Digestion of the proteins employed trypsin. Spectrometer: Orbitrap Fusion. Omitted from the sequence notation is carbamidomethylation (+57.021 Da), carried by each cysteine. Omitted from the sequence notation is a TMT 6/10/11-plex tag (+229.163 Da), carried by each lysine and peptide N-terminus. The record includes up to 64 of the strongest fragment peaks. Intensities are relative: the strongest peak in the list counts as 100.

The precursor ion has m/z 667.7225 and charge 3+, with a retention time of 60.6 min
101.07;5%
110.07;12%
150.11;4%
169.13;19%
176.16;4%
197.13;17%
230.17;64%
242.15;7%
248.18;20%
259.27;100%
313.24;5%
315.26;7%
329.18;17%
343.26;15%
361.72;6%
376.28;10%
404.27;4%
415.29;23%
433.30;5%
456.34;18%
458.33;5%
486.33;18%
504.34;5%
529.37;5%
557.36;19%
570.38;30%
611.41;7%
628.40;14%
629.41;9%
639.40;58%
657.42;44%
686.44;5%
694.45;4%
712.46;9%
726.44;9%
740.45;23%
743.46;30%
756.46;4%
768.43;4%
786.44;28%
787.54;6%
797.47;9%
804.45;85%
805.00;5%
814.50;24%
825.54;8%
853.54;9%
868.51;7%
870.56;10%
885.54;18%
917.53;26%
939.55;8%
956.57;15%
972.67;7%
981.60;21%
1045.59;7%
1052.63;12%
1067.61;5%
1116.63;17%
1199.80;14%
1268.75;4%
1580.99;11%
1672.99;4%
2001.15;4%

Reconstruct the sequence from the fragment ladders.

The precursor, m/z 667.7225 with charge state 3+, has neutral mass 2000.146 Da.

Take water plus a proton (19.018) as the start and read the y series from the C-terminus:
y? 329.18: +310.16 = a gap, left open
y? 686.44: +357.26 = K(+229.16)
y? 743.46: +57.02 = G
y? 814.50: +71.04 = A
y? 885.54: +71.04 = A
y? 956.57: +71.03 = A
Delta (MH+ - last y): 1044.58 = a gap, left open

We read the b series from the N-terminus, starting from a proton (1.007):
b1 343.26: +342.25 = L/I with the terminal +229.16
b2 456.34: +113.08 = L/I
b3 570.38: +114.04 = N
b4 657.42: +87.04 = S
b5 804.45: +147.03 = M(+15.99)
b6 917.53: +113.08 = L/I
b7 1045.59: +128.06 = Q
b8 1116.63: +71.04 = A
b? 1672.99: +556.36 = a gap, left open
MH+ - H2O - last b ion: 310.15 = a gap, left open

Together the steps give LLNSM[+15.9949]LQAAAGK<gap 310.16>, with each open stretch written as its mass. Mass does not tell L from I, so L stands for either.

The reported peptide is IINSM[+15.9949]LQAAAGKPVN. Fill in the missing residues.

The gap of 310.16 is PVN, calculated 310.164.
The whole peptide comes to 2000.149 Da, against 2000.146 measured.

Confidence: 0.99
Peak assignments: 101.07 is immonium Q, 169.13 is internal PV-CO, 197.13 is internal PV, 230.17 is whole tag, 242.15 is internal LQ, 315.26 is a1, 329.18 is y3, 343.26 is b1, 415.29 is internal GK, 456.34 is b2, 486.33 is internal AGK, 557.36 is internal AAGK, 570.38 is b3, 611.41 is internal GKPV, 639.40 is b4-H2O, 657.42 is b4, 686.44 is y4, 726.44 is y5-NH3, 740.45 is b5-CH4SO, 743.46 is y5, 786.44 is b5-H2O, 797.47 is y6-NH3, 804.45 is b5, 814.50 is y6, 853.54 is b6-CH4SO, 868.51 is y7-NH3, 885.54 is y7, 917.53 is b6, 939.55 is y8-NH3, 956.57 is y8, 981.60 is b7-CH4SO, 1045.59 is b7, 1052.63 is b8-CH4SO, 1067.61 is y9-NH3, 1116.63 is b8, 1672.99 is b12, 2001.15 is p